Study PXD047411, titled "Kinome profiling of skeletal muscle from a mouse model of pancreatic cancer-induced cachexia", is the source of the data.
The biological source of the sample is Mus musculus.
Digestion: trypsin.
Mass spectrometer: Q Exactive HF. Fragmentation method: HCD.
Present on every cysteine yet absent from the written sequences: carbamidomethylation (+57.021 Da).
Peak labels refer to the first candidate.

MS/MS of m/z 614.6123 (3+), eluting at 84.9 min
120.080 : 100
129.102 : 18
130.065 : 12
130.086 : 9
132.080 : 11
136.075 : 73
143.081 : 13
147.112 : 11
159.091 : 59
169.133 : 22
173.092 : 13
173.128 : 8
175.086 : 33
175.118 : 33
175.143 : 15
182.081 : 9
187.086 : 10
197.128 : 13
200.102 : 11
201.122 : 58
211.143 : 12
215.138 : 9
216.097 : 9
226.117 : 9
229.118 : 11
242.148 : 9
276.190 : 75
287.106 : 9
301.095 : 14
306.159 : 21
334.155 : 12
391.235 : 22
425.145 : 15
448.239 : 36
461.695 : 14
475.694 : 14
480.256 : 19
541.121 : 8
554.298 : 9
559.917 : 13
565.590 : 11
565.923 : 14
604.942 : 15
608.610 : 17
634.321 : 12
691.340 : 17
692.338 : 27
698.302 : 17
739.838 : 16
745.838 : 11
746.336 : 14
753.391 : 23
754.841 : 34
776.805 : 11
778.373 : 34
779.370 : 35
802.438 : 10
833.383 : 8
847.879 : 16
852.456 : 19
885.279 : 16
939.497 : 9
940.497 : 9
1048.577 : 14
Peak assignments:
y(1): 175.118
y(4): 480.256
y(6): 692.338
y(7): 779.370
y(12)^2: 698.302
y(13)^2: 754.841
y(14)^2: 847.879
y(14)^3: 565.590
b(2): 334.155
b(7)^2: 475.694
y(13)-H2O^2: 745.838
y(13)-NH3^2: 746.336
a(2): 306.159
precursor-H2O^3: 608.610
Imm-F: 120.080
Imm-W: 159.091
y(14)^3 13C: 565.923
Peptide: FWLQAEHLSPDASFR and a calcium ion in place of two protons (+37.947 Da), position not fixed by the fragments [probable]
Protein match: Myomesin 2 (Myom2, Q14BI5) | Taxon: Mus musculus